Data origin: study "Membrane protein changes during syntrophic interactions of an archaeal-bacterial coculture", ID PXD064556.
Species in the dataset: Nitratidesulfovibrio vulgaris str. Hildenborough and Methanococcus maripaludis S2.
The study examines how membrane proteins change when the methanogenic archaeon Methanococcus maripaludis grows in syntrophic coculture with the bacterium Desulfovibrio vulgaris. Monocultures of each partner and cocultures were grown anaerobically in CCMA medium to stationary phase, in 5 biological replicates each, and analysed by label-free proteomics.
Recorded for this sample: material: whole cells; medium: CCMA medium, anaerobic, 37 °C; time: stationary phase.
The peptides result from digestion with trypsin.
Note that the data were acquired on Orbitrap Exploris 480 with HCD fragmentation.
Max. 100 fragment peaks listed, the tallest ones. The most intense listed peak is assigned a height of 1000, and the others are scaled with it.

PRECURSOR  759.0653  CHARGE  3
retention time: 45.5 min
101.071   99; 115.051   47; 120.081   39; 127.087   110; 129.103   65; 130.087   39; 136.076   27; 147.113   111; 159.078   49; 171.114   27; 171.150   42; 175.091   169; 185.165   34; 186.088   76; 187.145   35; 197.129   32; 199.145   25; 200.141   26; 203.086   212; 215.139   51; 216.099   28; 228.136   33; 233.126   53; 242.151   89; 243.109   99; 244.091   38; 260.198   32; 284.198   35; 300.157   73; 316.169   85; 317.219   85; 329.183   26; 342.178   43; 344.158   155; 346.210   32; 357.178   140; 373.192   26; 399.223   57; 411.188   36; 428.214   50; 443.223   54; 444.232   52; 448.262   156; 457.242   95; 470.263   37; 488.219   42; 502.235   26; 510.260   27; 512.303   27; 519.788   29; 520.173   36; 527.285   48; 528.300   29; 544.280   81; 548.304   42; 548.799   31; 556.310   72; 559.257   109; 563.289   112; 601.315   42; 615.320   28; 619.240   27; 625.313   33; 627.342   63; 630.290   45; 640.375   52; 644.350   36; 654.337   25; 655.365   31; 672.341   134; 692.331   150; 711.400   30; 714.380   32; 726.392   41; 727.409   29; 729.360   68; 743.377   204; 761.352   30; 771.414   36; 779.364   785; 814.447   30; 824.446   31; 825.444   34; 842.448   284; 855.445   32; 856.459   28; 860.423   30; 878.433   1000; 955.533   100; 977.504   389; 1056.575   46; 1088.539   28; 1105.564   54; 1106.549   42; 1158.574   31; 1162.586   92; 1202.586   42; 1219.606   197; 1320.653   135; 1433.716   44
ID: AMLQDIAVLTGGQVVSEDMGIK (high)
Chemical formula: C97H167N25O33S2
Monoisotopic mass: 2274.1600 Da
Explained intensity: 79%
Bond coverage: 20 of 21
Precursor neutral mass: 2274.174 Da
Residues whose order the peaks leave open: A1-M2
Peak identities:
y1 +K: 147.113
y2 +I: 260.198
y3 +G: 317.219
y4 +M: 448.262
y5 +D: 563.289
y6 +E: 692.331
y7 +S: 779.364
y8 +V: 878.433
y9 +V: 977.504
y10 +Q: 1105.564
y11 +G: 1162.586
y12 +G: 1219.606
y13 +T: 1320.653
b2 +AM: 203.086
b3 +L: 316.169
b4 +Q: 444.232
b5 +D: 559.257
b6 +I: 672.341
b7 +A: 743.377
b8 +V: 842.448
b9 +L: 955.533
b10 +T: 1056.575
y1-H2O: 129.103
y1-NH3: 130.087
y7-H2O: 761.352
y8-H2O: 860.423
y10-NH3: 1088.539
y10-H2O^2: 544.280
y12-NH3: 1202.586
b6-H2O: 654.337
b8-H2O: 824.446
a2: 175.091
a6: 644.350
internal-GG: 115.051
internal-TG: 159.078
internal-AV: 171.114
internal-VV-CO: 171.150
internal-GQ: 186.088
internal-LT-CO: 187.145
internal-LT-H2O: 197.129
internal-VV: 199.145
internal-QV-CO: 200.141
internal-LT: 215.139
internal-TGG: 216.099
internal-QV: 228.136
internal-LQ: 242.151
internal-GGQ: 243.109
internal-IAV: 284.198
internal-DIA: 300.157
internal-LTGG: 329.183
internal-GGQV: 342.178
internal-TGGQ: 344.158
internal-LQD: 357.178
internal-MLQ: 373.192
internal-DIAV: 399.223
internal-QDIA: 428.214
internal-LQDI: 470.263
internal-MLQD: 488.219
Q immonium: 101.071